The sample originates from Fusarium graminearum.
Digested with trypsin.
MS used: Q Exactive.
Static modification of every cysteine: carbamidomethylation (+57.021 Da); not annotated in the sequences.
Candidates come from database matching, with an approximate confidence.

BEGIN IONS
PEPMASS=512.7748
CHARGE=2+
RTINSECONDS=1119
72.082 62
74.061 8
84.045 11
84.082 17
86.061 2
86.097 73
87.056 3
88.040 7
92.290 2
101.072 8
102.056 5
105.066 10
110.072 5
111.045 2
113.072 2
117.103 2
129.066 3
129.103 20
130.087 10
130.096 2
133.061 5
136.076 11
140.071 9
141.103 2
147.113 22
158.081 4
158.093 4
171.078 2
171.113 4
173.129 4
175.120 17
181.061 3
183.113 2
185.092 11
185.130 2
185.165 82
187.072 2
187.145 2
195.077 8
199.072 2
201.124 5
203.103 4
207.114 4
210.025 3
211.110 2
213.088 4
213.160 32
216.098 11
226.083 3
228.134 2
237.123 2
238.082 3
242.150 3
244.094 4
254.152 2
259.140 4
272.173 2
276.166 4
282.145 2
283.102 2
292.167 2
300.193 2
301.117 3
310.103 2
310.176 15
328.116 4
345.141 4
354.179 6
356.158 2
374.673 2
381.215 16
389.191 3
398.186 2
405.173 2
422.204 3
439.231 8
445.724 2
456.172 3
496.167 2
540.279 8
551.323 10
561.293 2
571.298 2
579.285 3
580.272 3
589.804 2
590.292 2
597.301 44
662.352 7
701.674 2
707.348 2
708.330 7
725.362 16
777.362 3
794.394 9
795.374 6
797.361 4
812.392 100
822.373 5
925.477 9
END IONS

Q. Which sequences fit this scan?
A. VLSQGTYTR, probability 99%

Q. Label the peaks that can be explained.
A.
175.120: y1
276.166: y2
439.231: y3
540.279: y4
597.301: y5
725.362: y6
812.392: y7
925.477: y8
213.160: b2
300.193: b3
158.093: y1-17
259.140: y2-17
422.204: y3-17
579.285: y5-18
580.272: y5-17
707.348: y6-18
708.330: y6-17
354.179: y6-18(2+)
398.186: y7-17(2+)
185.165: a2
173.129: int(LS-28)
183.113: int(LS-18)
201.124: int(LS)
216.098: int(SQ)
72.082: Imm-V
74.061: Imm-T
84.045: Imm-Q-17
86.097: Imm-L/I
101.072: Imm-Q
136.076: Imm-Y

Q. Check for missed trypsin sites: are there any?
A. None.

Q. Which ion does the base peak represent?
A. m/z 812.392: y7, the last 7 residues (SQGTYTR), charge 1+.